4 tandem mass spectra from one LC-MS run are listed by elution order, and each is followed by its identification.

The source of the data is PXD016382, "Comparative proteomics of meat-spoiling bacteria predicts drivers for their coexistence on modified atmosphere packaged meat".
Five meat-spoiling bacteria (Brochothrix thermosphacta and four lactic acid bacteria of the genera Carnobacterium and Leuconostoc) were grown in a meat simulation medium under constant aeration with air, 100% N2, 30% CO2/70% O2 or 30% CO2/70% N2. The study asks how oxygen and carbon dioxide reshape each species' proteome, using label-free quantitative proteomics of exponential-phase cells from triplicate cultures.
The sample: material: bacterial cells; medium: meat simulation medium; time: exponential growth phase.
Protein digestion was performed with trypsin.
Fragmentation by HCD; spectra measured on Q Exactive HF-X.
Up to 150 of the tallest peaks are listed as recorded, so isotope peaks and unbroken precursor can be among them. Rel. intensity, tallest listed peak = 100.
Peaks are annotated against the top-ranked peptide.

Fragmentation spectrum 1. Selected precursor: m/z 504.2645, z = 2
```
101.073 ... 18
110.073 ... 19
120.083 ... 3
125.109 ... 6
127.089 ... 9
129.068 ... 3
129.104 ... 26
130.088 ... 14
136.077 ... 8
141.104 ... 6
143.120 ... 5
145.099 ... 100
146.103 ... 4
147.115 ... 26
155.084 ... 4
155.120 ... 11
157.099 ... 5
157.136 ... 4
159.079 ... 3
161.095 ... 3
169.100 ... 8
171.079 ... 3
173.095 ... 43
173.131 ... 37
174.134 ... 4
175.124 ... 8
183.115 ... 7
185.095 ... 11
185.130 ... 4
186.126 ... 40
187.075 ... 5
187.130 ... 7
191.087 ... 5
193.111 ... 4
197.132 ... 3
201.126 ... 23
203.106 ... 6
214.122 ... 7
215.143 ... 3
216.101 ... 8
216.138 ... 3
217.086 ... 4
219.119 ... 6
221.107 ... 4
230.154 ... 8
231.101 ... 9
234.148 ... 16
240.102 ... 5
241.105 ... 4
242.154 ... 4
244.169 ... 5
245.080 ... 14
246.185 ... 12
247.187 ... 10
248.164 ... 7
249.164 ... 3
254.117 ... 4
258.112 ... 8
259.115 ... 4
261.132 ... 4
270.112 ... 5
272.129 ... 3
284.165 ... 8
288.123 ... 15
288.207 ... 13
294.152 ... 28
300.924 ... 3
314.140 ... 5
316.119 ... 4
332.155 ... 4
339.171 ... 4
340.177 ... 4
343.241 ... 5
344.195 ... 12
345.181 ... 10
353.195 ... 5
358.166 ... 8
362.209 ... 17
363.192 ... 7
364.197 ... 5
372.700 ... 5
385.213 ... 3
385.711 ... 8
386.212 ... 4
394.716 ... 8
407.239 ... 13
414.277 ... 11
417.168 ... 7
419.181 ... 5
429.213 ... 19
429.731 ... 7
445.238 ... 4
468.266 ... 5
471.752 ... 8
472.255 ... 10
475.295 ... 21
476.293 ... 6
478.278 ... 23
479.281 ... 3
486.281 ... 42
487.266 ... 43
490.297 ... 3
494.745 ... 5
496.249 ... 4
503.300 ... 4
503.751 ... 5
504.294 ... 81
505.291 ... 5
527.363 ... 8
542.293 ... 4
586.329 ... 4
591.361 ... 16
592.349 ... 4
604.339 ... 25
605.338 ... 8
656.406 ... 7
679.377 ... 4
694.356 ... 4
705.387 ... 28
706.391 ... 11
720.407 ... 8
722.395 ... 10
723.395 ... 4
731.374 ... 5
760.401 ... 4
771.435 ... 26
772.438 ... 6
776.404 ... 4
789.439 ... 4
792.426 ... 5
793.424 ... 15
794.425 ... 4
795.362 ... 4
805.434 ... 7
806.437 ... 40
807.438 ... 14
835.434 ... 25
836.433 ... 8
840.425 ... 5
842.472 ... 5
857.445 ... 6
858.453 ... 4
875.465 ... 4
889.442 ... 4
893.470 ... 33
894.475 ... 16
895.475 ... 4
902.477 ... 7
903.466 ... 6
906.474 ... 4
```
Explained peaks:
129.10 → y1-H2O+
130.09 → y1-NH3+
145.10 → a2+
146.10 → a2+ M+1
147.12 → y1+
155.08 → b2-H2O+
173.10 → b2+
230.15 → y2-CH4SO+
270.11 → b3-H2O+
288.12 → b3+
294.15 → y2+
316.12 → int ADE
343.24 → y3-CH4SO+
358.17 → int DEI
407.24 → y3+
414.28 → y4-CH4SO+
417.17 → b4+
478.28 → y4+
479.28 → y4+ M+1
527.36 → y5-CH4SO+
591.36 → y5+
656.41 → y6-CH4SO+
720.41 → y6+
771.44 → y7-CH4SO+
772.44 → y7-CH4SO+ M+1
835.43 → y7+
836.43 → y7+ M+1
842.47 → y8-CH4SO+
889.44 → y8-NH3+
906.47 → y8+
Ranking:
- TADEIAIM[Oxidation]K 99%
Molecular formula: C42H74N10O16S; Theoretical neutral mass: 1006.5005 Da; Taxon: Brochothrix thermosphacta

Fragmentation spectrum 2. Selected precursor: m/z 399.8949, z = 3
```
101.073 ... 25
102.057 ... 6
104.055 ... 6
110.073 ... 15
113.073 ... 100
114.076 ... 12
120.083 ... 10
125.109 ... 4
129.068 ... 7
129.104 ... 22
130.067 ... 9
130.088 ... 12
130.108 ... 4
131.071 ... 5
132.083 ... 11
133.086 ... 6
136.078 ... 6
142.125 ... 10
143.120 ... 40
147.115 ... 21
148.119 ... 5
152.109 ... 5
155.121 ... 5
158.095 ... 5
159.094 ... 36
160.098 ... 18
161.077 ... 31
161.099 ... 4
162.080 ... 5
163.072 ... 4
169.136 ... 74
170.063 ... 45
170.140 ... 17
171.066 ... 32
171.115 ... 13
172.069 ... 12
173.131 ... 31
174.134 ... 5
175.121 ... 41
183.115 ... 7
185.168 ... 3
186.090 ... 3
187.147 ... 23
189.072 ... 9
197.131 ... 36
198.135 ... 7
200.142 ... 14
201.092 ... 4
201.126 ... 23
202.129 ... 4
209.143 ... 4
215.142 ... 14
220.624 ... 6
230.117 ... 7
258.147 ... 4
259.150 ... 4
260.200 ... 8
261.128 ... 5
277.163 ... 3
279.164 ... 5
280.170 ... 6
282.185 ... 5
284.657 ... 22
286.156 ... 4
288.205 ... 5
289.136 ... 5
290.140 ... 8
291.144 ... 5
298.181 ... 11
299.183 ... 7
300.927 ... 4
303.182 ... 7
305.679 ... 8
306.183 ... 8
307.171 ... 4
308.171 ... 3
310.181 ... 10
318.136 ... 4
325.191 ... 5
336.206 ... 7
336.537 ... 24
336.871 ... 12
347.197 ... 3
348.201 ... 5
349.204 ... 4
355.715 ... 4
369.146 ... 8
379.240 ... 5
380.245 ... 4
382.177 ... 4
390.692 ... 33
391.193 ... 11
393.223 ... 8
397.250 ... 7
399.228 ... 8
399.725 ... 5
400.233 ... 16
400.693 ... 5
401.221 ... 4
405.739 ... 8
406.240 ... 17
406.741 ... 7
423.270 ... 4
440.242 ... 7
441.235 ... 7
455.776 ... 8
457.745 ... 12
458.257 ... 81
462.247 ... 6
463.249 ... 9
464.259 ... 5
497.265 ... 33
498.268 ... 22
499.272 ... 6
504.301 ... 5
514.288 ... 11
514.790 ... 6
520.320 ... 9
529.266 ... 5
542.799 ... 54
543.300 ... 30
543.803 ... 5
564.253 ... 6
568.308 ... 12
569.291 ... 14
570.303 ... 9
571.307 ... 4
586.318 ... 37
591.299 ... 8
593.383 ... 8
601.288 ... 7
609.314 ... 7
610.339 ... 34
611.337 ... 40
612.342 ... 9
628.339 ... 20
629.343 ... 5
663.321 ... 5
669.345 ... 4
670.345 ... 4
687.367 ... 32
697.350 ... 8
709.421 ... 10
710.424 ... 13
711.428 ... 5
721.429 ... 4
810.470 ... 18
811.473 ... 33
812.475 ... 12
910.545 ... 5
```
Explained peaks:
102.06 → E immonium
143.12 → a2+
158.10 → y1-NH3+
171.12 → b2+
175.12 → y1+
279.16 → y4++
286.16 → y2-H2O+
393.22 → y6++
457.75 → y7++
514.29 → y8++
514.79 → y8++ M+1
542.80 → y9++
543.30 → y9++ M+1
543.80 → y9++ M+2
669.35 → y5-NH3+
Ranking:
- LGIEVERPER 90%
Molecular formula: C51H88N16O17; Theoretical neutral mass: 1196.6513 Da; Taxon: Brochothrix thermosphacta

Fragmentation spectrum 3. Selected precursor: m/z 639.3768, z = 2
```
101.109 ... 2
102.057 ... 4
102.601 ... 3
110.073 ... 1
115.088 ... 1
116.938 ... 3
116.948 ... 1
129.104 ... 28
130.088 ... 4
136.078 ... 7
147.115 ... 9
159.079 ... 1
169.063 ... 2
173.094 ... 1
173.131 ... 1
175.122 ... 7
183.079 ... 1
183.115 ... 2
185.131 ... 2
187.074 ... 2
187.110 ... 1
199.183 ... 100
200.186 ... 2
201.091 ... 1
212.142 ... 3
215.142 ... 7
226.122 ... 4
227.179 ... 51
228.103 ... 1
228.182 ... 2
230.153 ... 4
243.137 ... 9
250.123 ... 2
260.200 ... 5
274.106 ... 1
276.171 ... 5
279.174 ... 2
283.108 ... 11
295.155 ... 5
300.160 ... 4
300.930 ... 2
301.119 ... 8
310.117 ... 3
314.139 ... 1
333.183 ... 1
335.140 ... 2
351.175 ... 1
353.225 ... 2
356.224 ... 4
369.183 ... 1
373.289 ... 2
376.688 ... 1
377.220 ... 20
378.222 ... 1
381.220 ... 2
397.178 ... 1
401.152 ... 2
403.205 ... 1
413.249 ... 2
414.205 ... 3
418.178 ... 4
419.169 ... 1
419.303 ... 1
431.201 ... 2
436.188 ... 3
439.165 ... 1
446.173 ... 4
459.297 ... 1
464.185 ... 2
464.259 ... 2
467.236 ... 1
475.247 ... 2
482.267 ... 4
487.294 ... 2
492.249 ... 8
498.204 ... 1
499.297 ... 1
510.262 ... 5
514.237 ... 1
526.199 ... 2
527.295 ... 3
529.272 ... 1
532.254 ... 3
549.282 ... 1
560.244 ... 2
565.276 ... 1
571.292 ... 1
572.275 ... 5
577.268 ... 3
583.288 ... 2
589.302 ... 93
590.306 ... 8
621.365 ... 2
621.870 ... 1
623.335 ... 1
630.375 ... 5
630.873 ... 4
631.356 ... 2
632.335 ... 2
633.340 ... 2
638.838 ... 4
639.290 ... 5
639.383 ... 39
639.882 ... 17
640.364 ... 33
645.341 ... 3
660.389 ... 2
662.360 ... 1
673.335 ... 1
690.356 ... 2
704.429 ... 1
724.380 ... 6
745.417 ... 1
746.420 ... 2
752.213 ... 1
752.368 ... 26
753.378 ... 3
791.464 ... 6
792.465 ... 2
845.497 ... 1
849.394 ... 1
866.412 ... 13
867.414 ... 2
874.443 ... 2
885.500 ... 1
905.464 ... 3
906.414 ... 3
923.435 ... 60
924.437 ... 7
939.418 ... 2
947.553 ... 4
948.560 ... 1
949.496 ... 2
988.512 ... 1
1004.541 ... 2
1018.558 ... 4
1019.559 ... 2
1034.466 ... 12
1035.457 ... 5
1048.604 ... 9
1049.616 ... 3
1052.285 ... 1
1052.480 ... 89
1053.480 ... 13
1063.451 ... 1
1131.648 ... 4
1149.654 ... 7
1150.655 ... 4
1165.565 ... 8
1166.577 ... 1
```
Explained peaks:
101.11 → a1+
102.06 → E immonium
129.10 → y1-H2O+
130.09 → y1-NH3+
147.12 → y1+
212.14 → b2-H2O+
230.15 → b2+
260.20 → y2+
373.29 → y3+
459.30 → a5+
487.29 → b5+
630.38 → p-H2O++
630.87 → p-H2O++ M+1
704.43 → y6+
791.46 → y7+
792.47 → y7+ M+1
905.46 → b9+
947.55 → y9+
948.56 → y9+ M+1
1018.56 → b10+
1019.56 → b10+ M+1
1048.60 → y10+
1131.65 → b11+
1149.65 → y11+
1150.66 → y11+ M+1
Ranking:
- KTTGVSTTELLK 90%
Molecular formula: C55H100N14O20; Theoretical neutral mass: 1276.7238 Da; Taxon: Brochothrix thermosphacta
Another precursor seems to contribute: LLEGNYPDTTR [z=2] - y1+ 175.12, b2+ 227.18, y2+ 276.17, b3+ 356.22, y3+ 377.22, y4+ 492.25, y5+ 589.30, b6+ 690.36, y6+ 752.37, y7+ 866.41, y8+ 923.44, y9+ 1052.48, y10+ 1165.57

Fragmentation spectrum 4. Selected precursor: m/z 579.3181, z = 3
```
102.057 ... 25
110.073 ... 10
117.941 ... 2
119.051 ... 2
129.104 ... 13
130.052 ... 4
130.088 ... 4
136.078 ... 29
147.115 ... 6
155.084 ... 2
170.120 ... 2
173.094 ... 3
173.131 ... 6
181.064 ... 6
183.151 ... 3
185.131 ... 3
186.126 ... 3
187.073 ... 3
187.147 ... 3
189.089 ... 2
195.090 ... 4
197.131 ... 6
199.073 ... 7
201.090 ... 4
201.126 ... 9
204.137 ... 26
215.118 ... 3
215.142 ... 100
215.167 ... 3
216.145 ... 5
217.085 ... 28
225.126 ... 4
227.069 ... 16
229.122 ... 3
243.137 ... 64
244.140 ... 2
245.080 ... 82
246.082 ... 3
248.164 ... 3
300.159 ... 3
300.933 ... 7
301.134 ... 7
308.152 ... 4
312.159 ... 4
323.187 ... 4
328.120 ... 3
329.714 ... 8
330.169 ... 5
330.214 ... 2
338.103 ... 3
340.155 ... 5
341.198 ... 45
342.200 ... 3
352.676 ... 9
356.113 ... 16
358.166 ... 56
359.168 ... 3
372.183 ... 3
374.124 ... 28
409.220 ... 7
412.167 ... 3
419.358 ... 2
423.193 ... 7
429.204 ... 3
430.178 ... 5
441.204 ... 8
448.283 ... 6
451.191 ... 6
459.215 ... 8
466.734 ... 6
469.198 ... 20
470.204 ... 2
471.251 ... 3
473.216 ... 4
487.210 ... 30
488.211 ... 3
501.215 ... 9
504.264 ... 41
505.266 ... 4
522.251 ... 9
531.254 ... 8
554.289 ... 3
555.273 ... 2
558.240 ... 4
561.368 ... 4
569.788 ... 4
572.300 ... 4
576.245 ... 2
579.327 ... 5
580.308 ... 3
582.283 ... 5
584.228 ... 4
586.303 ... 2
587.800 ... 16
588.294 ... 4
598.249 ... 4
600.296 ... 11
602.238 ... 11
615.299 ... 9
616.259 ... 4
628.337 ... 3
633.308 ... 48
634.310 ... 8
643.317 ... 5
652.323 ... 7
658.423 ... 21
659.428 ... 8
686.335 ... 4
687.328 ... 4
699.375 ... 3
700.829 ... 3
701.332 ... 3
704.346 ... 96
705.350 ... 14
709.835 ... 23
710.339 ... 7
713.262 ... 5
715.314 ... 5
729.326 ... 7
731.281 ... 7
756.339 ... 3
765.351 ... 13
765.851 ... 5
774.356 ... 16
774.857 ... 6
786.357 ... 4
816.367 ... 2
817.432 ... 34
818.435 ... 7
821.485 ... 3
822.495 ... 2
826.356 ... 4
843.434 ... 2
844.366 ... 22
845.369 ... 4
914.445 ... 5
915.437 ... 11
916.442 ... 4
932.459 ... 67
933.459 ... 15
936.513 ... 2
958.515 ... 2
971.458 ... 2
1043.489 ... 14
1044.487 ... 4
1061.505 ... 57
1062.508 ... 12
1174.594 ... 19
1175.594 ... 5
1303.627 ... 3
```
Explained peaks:
102.06 → E immonium
129.10 → y1-H2O+
130.09 → y1-NH3+
136.08 → Y immonium
147.12 → y1+
187.07 → b2+
248.16 → y2+
300.16 → b3+
329.71 → y6++
330.21 → y6++ M+1
448.28 → y4+
531.25 → b10-NH3++
561.37 → y5+
588.29 → b11++
628.34 → b6+
658.42 → y6+
659.43 → y6+ M+1
699.38 → b7+
821.49 → y7+
822.50 → y7+ M+1
936.51 → y8+
Ranking:
- ADLKAEATDYPLSLTK 90%
Molecular formula: C77H126N18O27; Theoretical neutral mass: 1734.9040 Da